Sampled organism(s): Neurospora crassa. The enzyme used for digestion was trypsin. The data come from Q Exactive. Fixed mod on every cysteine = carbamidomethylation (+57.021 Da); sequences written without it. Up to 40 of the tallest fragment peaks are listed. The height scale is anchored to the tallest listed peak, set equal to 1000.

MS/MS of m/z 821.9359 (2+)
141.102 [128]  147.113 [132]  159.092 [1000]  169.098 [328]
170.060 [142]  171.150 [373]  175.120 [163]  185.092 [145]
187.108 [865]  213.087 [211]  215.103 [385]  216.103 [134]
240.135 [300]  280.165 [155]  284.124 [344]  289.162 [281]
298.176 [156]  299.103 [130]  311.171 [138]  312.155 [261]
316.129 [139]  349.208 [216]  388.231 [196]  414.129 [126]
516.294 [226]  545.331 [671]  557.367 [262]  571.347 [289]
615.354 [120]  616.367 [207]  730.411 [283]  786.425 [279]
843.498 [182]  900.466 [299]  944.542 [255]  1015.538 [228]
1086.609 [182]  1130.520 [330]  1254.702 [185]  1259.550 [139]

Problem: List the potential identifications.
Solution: DVSSPAAATLNAPVTTK
How sure: very high, 99%

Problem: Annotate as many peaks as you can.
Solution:
147.113 y(1)+
349.208 y(3)+
545.331 y(5)+
616.367 y(6)+
730.411 y(7)+
843.498 y(8)+
944.542 y(9)+
1086.609 y(11)+
1254.702 y(13)+
215.103 b(2)+
284.124 b(3)-H2O+
187.108 a(2)+
240.135 internal-PAA
280.165 internal-PVT-H2O
298.176 internal-PVT
311.171 internal-PAAA

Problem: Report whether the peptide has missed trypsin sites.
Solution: No site was missed.

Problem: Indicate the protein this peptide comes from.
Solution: MICOS complex subunit (NCU02064, Q7SEZ9), residues 67 to 83.

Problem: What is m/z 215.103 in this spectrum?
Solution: m/z 215.103 is identified as b(2)+, representing the first 2 residues (DV), charge 1+.

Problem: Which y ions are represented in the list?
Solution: y1, y3, y5, y6, y7, y8, y9, y11 and y13.